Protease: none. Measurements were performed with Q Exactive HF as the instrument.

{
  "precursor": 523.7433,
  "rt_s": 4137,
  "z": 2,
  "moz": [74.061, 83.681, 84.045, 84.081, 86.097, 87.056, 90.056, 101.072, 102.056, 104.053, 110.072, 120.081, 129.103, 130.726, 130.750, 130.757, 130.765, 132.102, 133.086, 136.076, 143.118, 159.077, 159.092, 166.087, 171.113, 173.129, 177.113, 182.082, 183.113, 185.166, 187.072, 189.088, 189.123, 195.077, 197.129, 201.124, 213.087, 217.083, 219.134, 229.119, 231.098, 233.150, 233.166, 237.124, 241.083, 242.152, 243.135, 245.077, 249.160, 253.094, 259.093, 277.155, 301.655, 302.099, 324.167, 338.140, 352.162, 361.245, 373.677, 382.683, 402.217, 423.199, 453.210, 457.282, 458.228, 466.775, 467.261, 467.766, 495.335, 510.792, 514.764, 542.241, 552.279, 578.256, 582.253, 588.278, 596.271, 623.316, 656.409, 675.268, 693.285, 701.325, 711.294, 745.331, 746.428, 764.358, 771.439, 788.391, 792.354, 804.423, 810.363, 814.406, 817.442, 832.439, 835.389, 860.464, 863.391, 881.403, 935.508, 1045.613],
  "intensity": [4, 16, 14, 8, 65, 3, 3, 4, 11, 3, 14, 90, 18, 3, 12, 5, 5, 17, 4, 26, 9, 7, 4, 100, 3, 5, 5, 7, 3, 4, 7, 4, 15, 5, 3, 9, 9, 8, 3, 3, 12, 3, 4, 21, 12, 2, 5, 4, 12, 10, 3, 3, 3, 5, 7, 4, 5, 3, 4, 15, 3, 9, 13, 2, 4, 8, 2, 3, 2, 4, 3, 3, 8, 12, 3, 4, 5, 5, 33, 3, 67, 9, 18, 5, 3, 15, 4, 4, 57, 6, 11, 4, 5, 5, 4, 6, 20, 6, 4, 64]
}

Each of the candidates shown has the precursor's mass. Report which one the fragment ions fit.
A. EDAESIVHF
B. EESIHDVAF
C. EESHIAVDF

Result: B, EESIHDVAF. A count of matched b and y ions gives 4 for A, 9 for B and 5 for C.

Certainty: high
Fragment ions: [(84.045, "Imm-E-H2O"), (86.097, "Imm-L/I"), (102.056, "a1"), (110.072, "Imm-H"), (120.081, "Imm-F"), (143.118, "VA-CO internal"), (166.087, "y1"), (171.113, "VA internal"), (173.129, "SI-CO internal"), (183.113, "SI-H2O internal"), (189.088, "ES-CO internal"), (201.124, "SI internal"), (217.083, "ES internal"), (231.098, "a2"), (237.124, "y2"), (241.083, "b2-H2O"), (253.094, "HD internal"), (259.093, "b2"), (352.162, "HDV internal"), (423.199, "HDVA internal"), (453.210, "SIHD internal"), (578.256, "b5-H2O"), (588.278, "y5"), (596.271, "b5"), (693.285, "b6-H2O"), (711.294, "b6"), (788.391, "y7"), (792.354, "b7-H2O"), (810.363, "b7"), (863.391, "b8-H2O"), (881.403, "b8")]